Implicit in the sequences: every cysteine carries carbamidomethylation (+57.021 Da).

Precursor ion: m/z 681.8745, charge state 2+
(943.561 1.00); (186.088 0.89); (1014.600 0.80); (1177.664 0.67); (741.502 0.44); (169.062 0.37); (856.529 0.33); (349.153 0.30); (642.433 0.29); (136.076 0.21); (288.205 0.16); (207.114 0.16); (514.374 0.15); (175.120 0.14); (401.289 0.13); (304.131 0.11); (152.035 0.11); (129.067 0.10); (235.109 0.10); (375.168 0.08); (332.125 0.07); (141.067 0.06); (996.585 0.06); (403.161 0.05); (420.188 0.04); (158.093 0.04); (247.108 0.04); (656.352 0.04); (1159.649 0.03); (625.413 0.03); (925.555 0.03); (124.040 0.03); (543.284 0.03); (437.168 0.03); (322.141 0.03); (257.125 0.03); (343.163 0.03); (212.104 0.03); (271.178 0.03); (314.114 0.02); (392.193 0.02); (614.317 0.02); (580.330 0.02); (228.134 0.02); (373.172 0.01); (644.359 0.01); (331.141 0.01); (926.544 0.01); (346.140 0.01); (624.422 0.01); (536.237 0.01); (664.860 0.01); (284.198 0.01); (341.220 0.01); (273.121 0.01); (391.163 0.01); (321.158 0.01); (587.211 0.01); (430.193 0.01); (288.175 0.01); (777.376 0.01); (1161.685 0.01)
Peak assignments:
175.12,y1+ +R
288.21,y2+ +L
401.29,y3+ +I
514.37,y4+ +L
642.43,y5+ +Q
741.50,y6+ +V
856.53,y7+ +D
943.56,y8+ +S
1014.60,y9+ +A
1177.66,y10+ +Y
186.09,b2+ +GQ
349.15,b3+ +Y
420.19,b4+ +A
271.18,y2-NH3+
625.41,y5-NH3+
925.56,y8-H2O+
926.54,y8-NH3+
996.59,y9-H2O+
1159.65,y10-H2O+
580.33,y10-H2O++
644.36,y11-H2O++
169.06,b2-NH3+
331.14,b3-H2O+
332.13,b3-NH3+
403.16,b4-NH3+
158.09,a2+
321.16,a3+
392.19,a4+
207.11,int(YA-CO)
228.13,int(VQ)
235.11,int(YA)
304.13,int(YAS-H2O)
322.14,int(YAS)
341.22,int(VQL)
343.16,int(DVQ)
373.17,int(ASDV)
430.19,int(SDVQ)
437.17,int(YASD)
136.08,imm. Y
Candidate sequences:
1. GQYASDVQLILR (0.99)
Formula: C60H99N17O19
Monoisotopic mass: 1361.7303 Da
Precursor mass error: +3.0 ppm
Explained intensity: 91%
Cleavages seen: 10 of 11
From protein: Ras association domain-containing protein 8 (RASSF8, Q8NHQ8)
Order taken from the database: G1-Q2

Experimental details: The sample was taken from Homo sapiens. Peptide fragmentation: HCD.